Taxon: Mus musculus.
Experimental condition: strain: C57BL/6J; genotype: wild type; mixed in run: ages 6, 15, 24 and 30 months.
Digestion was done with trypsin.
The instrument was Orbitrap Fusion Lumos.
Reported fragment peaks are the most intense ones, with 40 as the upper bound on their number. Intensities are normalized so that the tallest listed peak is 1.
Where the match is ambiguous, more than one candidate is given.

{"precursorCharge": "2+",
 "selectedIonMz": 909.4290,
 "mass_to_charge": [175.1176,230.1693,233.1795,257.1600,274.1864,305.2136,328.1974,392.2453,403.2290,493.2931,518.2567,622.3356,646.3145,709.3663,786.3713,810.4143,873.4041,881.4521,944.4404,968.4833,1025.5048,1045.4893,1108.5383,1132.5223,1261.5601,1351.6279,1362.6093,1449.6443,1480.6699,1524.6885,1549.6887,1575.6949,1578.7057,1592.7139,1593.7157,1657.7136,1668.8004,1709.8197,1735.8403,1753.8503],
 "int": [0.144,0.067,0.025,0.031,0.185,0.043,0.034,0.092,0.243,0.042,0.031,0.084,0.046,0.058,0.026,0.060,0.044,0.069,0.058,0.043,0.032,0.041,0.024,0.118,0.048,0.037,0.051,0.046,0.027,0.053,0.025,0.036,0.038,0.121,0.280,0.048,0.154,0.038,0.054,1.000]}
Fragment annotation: 403.23 (y3), 274.19 (y2), 175.12 (y1), 1132.52 (y11-CH4SO), 392.25 (b1), 622.34 (b3), 881.45 (b6), 810.41 (b5), 944.44 (y9-CH4SO), 709.37 (b4), 1362.61 (y13-CH4SO), 1261.56 (y12-CH4SO), 646.31 (y5), 873.40 (y8-CH4SO), 968.48 (b7), 305.21 (whole tag), 493.29 (b2), 1045.49 (y10-CH4SO), 1351.63 (b11-CH4SO), 1025.50 (b8), 518.26 (y4), 257.16 (y2-NH3), 1480.67 (b12-CH4SO), 786.37 (y7-CH4SO), 1108.54 (b9-CH4SO)
Suggested sequence: [+304.2071]-STESTASGM[+15.9949]QDEVR - 99%
Mods: a TMTpro tag on the N-terminus and oxidation on M9
Formula: C65[13C]7H121N19[15N]2O31S
Bond coverage: 13 of 13
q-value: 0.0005
Protein: A-kinase anchor protein 12 (Akap12, Q9WTQ5)
Location: 631-644
Taxon: Mus musculus
Residues the ladder does not order: none